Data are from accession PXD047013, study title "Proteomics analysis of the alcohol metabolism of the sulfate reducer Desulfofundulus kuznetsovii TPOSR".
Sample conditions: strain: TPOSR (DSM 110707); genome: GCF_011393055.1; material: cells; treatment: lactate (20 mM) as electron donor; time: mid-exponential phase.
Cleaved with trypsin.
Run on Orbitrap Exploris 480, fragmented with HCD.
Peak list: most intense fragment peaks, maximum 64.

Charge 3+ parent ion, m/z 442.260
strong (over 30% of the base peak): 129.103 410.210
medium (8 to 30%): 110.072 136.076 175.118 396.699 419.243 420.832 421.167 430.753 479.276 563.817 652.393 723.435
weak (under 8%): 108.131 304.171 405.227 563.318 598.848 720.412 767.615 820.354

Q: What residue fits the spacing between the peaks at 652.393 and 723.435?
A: It works out to 71.042, which fits alanine (A) (residue mass 71.037).

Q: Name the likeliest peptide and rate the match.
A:
1) KAPAPHAVAGHLR (prob. 0.99)

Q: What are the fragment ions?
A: immonium H 110.072 | y1 175.118 | internal PHAV 405.227 | y8(2+) 430.753 | y9(2+) 479.276 | y11(2+) 563.318 | y11(2+) 13C 563.817 | y12(2+) 598.848 | y6 652.393 | y7 723.435